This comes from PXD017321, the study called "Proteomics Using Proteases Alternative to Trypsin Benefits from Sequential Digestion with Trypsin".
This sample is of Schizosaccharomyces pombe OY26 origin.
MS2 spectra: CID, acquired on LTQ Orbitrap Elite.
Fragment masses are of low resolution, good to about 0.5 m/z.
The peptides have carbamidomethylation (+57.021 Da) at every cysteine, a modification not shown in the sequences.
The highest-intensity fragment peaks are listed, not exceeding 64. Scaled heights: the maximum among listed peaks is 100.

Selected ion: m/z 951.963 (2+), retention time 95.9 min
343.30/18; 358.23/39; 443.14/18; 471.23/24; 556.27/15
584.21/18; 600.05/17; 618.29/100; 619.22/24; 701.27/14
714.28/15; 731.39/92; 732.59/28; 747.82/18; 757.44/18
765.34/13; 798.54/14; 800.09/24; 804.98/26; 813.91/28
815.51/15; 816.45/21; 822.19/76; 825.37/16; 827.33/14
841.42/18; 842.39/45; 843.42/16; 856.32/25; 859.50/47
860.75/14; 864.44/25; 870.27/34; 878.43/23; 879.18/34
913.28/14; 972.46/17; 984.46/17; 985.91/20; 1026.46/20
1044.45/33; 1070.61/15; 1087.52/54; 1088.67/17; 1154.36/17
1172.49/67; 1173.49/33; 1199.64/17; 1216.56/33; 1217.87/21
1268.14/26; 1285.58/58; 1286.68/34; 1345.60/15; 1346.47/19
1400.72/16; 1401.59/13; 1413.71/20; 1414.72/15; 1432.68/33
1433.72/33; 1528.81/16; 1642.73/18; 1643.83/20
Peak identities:
618.29 y5
731.39 y6 +L
859.50 y7 +Q
972.46 y8 +L
1087.52 y9 +D
1216.56 y10 +E
1345.60 y11 +E
1432.68 y12 +S
358.23 b3 +LED
471.23 b4 +L
816.45 b7 +SEE
1044.45 b9 +DL
1172.49 b10 +Q
1285.58 b11 +L
1413.71 b12 +K
1642.73 b14 +ND
878.43 b15(2+) +L
714.28 y6-NH3
841.42 y7-H2O
842.39 y7-NH3
913.28 b8-H2O
1026.46 b9-H2O
443.14 a4
619.22 y5 isotope
843.42 y7-NH3 isotope
1088.67 y9 isotope
1173.49 b10 isotope
1286.68 b11 isotope
1414.72 b12 isotope
1433.72 y12 isotope
Potential peptides:
1. LEDLSEEDLQLKNDLE 0.99
Theoretical neutral mass: 1901.9106 Da; Matched intensity: 58%; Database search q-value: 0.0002; Protein: 26S proteasome regulatory subunit rpn1 (rpn1, P87048); Stretches of unproven order: L1-D3, N13-D14